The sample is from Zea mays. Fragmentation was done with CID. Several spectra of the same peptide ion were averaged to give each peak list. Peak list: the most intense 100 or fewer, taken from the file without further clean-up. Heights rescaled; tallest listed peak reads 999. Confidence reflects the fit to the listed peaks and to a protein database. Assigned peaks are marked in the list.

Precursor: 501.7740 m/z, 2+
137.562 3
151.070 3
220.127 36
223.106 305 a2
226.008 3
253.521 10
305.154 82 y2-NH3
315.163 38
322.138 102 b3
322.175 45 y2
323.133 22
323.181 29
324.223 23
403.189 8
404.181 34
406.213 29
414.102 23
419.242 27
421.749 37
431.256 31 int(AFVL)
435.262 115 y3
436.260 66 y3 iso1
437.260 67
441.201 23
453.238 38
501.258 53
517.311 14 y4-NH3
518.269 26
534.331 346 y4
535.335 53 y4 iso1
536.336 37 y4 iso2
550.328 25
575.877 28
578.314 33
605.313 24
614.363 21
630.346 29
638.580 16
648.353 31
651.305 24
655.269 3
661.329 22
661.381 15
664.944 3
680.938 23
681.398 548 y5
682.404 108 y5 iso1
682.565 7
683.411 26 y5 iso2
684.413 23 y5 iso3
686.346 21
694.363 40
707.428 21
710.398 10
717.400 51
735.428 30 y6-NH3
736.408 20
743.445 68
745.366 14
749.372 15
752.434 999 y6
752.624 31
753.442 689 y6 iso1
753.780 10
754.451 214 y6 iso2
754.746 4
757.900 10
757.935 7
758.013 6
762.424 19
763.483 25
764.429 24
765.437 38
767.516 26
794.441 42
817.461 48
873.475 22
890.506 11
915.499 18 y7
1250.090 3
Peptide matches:
1) SYAFVLFR (0.99)
Mods: none | Formula: C50H71N11O11 | Calculated monoisotopic mass: 1001.5335 Da | Share of listed intensity explained: 73% | Residues whose order the peaks leave open: F7-R8